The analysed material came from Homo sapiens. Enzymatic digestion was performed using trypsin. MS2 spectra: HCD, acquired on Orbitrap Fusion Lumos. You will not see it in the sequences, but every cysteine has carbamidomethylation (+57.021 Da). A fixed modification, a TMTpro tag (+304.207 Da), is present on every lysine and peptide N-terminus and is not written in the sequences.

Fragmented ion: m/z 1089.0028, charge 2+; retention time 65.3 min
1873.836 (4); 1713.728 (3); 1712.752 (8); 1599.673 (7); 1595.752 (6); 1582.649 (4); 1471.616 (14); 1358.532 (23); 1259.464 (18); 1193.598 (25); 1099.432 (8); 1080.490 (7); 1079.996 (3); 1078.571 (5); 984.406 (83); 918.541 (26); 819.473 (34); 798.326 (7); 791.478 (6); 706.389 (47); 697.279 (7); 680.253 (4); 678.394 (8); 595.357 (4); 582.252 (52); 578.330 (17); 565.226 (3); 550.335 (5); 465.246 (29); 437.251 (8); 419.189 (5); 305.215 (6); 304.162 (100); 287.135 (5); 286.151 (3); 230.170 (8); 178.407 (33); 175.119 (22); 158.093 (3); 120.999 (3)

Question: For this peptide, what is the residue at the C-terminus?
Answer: Arginine (R)

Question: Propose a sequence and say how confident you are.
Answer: CLQIVCDWTDYDER (prob. 0.99)

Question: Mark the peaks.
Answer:
158.093	y1-NH3
175.119	y1
286.151	y2-H2O
287.135	y2-NH3
304.162	y2
305.215	cleaved tag
419.189	y3
437.251	a1
465.246	b1
550.335	a2
565.226	y4-NH3
578.330	b2
582.252	y4
678.394	a3
680.253	y5-NH3
697.279	y5
706.389	b3
791.478	a4
798.326	y6
819.473	b4
918.541	b5
984.406	y7
1078.571	b6
1079.996	parent-H2O++
1080.490	parent-NH3++
1099.432	y8
1193.598	b7
1259.464	y9
1358.532	y10
1471.616	y11
1582.649	y12-NH3
1595.752	b10
1599.673	y12
1712.752	y13
1873.836	b12

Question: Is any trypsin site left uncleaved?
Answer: It has none.

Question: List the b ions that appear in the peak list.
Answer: b1, b2, b3, b4, b5, b6, b7, b10 and b12.

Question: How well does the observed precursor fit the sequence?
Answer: Error in ppm: +0.9 (calculated m/z 1089.0018).